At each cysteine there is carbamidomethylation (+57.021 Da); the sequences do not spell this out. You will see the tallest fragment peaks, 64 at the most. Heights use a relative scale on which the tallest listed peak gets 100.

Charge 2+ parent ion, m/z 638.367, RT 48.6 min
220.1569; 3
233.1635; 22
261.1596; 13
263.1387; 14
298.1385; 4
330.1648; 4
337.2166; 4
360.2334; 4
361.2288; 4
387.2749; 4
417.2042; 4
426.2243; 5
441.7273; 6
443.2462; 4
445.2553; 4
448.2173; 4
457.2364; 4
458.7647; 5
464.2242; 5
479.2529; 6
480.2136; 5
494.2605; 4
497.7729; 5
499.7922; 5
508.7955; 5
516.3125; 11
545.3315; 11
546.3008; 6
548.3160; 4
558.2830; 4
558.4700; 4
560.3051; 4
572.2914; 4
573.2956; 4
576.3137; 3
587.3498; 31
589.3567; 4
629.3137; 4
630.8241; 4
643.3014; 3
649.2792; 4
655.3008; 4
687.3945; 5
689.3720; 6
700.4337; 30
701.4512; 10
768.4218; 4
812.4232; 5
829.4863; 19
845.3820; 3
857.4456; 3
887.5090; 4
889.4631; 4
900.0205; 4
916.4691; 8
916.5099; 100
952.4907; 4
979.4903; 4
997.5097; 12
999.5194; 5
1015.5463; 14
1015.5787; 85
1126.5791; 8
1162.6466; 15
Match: IFVSEIAEVIR 99%
PTMs: none
Elemental formula: C59H98N14O17
Calculated mass: 1274.7234 Da
Backbone bonds with an ion: 8 of 10
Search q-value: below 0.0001
Protein's organism: Caulobacter vibrioides
Order not fixed by the main ion series: V9-R11
Interpreted peaks: 387.27 (y3), 516.31 (y4), 587.35 (y5), 700.43 (y6), 829.49 (y7), 916.51 (y8), 458.76 (y8++), 1015.58 (y9), 1162.65 (y10), 261.16 (b2), 360.23 (b3), 576.31 (b5), 889.46 (b8), 558.28 (b5-H2O), 233.16 (a2), 330.16 (internal SEI)

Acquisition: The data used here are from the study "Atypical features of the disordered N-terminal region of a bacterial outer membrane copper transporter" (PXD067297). The sample material stems from Caulobacter vibrioides NA1000. Sample details: strain: NA1000; medium: PYE. Enzyme used for proteolysis: trypsin. Which instrument? timsTOF Pro.